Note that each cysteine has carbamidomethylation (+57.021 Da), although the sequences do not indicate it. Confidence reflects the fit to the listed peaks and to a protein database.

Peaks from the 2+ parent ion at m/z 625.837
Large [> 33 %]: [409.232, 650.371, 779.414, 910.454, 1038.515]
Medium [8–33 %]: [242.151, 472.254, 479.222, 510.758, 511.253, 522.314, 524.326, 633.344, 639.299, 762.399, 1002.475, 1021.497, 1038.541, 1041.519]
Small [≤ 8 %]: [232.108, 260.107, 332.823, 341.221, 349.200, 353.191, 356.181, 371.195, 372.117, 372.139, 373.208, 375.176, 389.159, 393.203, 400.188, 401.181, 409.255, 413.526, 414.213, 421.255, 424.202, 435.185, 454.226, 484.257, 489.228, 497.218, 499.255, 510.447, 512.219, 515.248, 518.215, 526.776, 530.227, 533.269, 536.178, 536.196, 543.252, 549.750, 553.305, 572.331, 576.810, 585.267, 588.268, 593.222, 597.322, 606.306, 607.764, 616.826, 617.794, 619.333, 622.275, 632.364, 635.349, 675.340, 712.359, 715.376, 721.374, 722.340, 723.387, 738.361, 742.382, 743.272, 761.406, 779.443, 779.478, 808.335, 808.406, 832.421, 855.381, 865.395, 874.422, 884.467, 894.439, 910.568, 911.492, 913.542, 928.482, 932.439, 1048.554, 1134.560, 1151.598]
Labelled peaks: 409.232 = y3 +PHR; 522.314 = y4 +L; 650.371 = y5 +Q; 779.414 = y6 +E; 910.454 = y7 +M; 1038.515 = y8 +Q; 1151.598 = y9 +L; 341.221 = b3 +VLQ; 472.254 = b4 +M; 633.344 = y5-NH3; 761.406 = y6-H2O; 510.758 = y8-H2O²⁺; 616.826 = parent-H2O²⁺; 242.151 = LQ internal; 260.107 = QM internal; 371.195 = EQL internal
Candidate peptides:
1. VLQMEQLPHR: high
Chemical formula: C54H91N17O15S
Bonds covered: 7 of 9
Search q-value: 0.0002
Protein: Latexin (lxn, A0A8C9YF81)
Neutral mass: 1249.659 Da
Order taken from the database: P8-R10

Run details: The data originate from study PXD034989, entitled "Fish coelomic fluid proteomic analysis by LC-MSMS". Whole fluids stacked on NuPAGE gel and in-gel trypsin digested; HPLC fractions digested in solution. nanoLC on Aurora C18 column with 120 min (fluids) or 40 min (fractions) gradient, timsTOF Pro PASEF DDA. Proteolysis was carried out with trypsin. The peptides were measured on timsTOF Pro.